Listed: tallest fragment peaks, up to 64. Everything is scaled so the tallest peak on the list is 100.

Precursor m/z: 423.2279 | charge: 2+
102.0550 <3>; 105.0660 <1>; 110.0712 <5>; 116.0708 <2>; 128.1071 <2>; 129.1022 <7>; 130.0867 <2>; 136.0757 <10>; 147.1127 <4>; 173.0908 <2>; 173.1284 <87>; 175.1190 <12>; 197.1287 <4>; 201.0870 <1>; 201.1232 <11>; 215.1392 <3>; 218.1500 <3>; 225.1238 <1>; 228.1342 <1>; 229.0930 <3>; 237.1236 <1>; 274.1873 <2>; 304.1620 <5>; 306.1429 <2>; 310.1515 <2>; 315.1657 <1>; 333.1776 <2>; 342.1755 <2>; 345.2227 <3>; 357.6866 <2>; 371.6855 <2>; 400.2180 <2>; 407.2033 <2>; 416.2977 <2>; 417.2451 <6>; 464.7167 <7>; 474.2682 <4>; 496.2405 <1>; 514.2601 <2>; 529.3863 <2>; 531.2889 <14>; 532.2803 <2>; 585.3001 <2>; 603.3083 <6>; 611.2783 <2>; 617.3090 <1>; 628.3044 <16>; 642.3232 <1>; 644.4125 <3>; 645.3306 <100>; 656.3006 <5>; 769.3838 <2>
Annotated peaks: y5+ = 645.3306; a2+ = 173.1284; y5-NH3+ = 628.3044; y4+ = 531.2889; y1+ = 175.1190; b2+ = 201.1232; y3+ = 417.2451; y2+ = 304.1620; int NN = 229.0930; Imm-E = 102.0550; y4-NH3+ = 514.2601; int INN = 342.1755; y3-NH3+ = 400.2180; int IN = 228.1342; b3+ = 315.1657
Possible sequences:
1) SINNLER - confident, 99%
Modifications: none | Formula: C34H60N12O13 | Precursor error: +1.1 ppm | Intensity explained: 72% | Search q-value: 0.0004 | Source protein: Polyphosphate kinase-2-related domain-containing protein (Amuc_0478, B2UNU6) | Protein's organism: Akkermansia muciniphila

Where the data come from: The specimen is from Akkermansia muciniphila ATCC BAA-835. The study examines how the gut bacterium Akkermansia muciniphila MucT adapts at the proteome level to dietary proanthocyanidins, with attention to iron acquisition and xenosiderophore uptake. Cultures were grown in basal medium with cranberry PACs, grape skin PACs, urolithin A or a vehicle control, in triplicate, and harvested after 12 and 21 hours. Sample conditions: strain: MucT (ATCC BAA-835); material: cells; medium: basal medium; treatment: vehicle control; time: 21 h. Protease: trypsin. Instrument: Orbitrap Exploris 480; fragmentation: HCD.